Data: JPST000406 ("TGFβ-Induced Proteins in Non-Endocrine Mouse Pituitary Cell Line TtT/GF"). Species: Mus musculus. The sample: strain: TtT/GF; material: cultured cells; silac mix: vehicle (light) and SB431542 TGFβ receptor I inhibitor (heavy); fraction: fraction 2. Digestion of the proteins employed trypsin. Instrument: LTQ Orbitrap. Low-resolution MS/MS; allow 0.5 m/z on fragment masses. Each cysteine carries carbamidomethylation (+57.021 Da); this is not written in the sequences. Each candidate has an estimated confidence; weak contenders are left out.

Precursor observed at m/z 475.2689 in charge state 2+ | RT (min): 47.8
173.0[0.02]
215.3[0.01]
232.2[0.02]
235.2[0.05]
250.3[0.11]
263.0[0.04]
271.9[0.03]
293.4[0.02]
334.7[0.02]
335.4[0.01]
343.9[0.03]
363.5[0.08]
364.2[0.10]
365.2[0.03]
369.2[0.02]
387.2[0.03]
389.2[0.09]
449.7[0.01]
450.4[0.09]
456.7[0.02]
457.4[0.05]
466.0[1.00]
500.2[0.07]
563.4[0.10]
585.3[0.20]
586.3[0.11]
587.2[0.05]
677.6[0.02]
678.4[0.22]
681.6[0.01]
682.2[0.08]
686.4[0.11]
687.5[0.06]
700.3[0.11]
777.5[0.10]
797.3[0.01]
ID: GDVDISLPK(+6.02)
Probability: 99%
Could also be: n/a
Modifications: a heavy SILAC label on K9
Formula: C35[13C]6H70N10O15
Theoretical neutral mass: 948.5223 Da
Precursor mass error: +1.0 ppm
Explained intensity: 68%
Protein: AHNAK nucleoprotein (Ahnak, E9Q616)
Protein positions: 2453-2461
Order taken from the database: G1-D2, P8-K9
Explained peaks:
| m/z | ion |
|---|---|
| 466.0 | p-H2O²⁺ |
| 678.4 | y6 |
| 250.3 | y2 |
| 700.3 | b7 |
| 777.5 | y7 |
| 563.4 | y5 |
| 389.2 | y7²⁺ |
| 450.4 | y4 |
| 682.2 | b7-H2O |
| 363.5 | y3 |
| 500.2 | b5 |
| 387.2 | b4 |
| 271.9 | b3 |
| 369.2 | b4-H2O |